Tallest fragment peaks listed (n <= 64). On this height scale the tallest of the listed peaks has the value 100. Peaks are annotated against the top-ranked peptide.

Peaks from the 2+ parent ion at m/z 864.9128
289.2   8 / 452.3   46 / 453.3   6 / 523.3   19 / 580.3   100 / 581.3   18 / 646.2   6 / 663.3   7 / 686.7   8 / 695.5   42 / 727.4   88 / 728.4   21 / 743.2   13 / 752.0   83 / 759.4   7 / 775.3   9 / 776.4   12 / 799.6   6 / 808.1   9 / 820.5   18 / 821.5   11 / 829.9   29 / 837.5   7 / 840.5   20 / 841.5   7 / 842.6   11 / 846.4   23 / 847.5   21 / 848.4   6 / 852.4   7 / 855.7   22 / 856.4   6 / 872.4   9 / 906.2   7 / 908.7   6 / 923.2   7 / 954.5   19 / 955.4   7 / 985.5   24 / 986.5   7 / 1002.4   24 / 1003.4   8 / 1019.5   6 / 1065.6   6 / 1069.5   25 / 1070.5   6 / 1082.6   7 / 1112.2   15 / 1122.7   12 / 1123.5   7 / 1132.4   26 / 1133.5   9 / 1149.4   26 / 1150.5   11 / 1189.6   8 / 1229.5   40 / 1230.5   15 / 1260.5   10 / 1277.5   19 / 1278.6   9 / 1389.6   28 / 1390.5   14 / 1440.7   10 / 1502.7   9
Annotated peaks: y2+ +NR (289.2); y3+ +Y (452.3); y4+ +A (523.3); y5+ +G (580.3); y6+ +F (727.4); y7+ +L (840.5); y8+ +N (954.5); y9+ +D (1069.5); y10+ +C[Carbamidomethyl] (1229.5); y11+ +C[Carbamidomethyl] (1389.6); y11++ (695.5); y12+ +L (1502.7); y12++ (752.0); b6+ (775.3); b8+ +NL (1002.4); b9+ +F (1149.4); b11+ +GA (1277.5); b12+ +Y (1440.7); b7-NH3+ (872.4); b8-NH3+ (985.5); b10-NH3+ (1189.6); b11-NH3+ (1260.5); y3+ 13C (453.3); y5+ 13C (581.3); y6+ 13C (728.4); y7+ 13C (841.5); y8+ 13C (955.4); b8-NH3+ 13C (986.5); b8+ 13C (1003.4); y9+ 13C (1070.5); b9+ 13C (1150.5); y10+ 13C (1230.5); b11+ 13C (1278.6); y11+ 13C (1390.5)
Proposed peptide: LLLC[Carbamidomethyl]C[Carbamidomethyl]DNLFGAYNR
Reliability: 0.99
Modified residues: carbamidomethylation on C4 and carbamidomethylation on C5 | Formula: C75H117N21O22S2 | Calculated monoisotopic mass: 1727.8123 Da | Precursor mass error: -0.8 ppm | Matched intensity: 70% | Backbone bonds with an ion: 11 of 13 | Neutral mass: 1727.811 Da | Order not shown by the fragments: N13-R14

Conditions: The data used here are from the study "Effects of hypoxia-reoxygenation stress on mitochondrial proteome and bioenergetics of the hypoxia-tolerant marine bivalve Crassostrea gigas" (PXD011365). The biological source of the sample is Magallana gigas. Experimental condition: material: gill mitochondria; extract: phosphoprotein-enriched mitochondrial proteins. The peptides come from proteins digested with trypsin. Expect fragment mass errors of up to 0.5 m/z.